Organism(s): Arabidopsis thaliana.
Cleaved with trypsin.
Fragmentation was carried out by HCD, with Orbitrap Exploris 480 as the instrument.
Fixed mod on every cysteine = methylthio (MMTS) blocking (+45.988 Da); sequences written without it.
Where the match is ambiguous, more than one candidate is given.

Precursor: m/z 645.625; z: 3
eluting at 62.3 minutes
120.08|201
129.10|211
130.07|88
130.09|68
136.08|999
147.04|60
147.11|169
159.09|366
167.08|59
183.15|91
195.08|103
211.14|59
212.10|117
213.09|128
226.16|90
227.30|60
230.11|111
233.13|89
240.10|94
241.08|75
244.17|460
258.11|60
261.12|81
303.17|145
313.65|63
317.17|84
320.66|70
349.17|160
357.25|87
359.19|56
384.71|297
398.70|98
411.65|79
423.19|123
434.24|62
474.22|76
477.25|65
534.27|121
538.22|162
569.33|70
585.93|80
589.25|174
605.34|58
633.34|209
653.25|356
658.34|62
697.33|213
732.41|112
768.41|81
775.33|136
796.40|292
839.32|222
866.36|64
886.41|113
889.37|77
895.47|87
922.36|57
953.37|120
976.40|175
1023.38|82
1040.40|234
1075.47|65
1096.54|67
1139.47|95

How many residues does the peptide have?
A total of 16 residues.

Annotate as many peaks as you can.
- y1, 147.11
- y3, 423.19
- y4, 538.22
- y5, 653.25
- y6, 839.32
- y7, 953.37
- y8, 1040.40
- y9, 1139.47
- y15(2+), 886.41
- b2, 261.12
- b5(2+), 320.66
- b6, 697.33
- b6(2+), 349.17
- b7, 796.40
- b7(2+), 398.70
- b8, 895.47
- b10, 1096.54
- y1-18, 129.10
- y1-17, 130.09
- y3-64, 359.19
- y4-64, 474.22
- y5-64, 589.25
- y6-64, 775.33
- y6-17(2+), 411.65
- y7-64, 889.37
- y8-64, 976.40
- y8-17, 1023.38
- y9-64, 1075.47
- a2, 233.13
- int. PI-28, 183.15
- int. PI, 211.14
- int. PIEH, 477.25
- int. PIEHG, 534.27
- int. PIEHGV, 633.34
- immonium Y, 136.08
- immonium W, 159.09

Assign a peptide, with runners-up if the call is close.
1) YPIEHGVVSNWDDM(+15.99)EK (confident)

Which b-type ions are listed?
b2, b5, b6, b7, b8 and b10.

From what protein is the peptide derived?
Actin-8 (ACT8, Q96293), residues 71 to 86 (shared; other genes: 5).

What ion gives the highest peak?
That peak, m/z 136.08, is immonium Y: the immonium ion of tyrosine.

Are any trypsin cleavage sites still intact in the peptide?
Zero missed sites.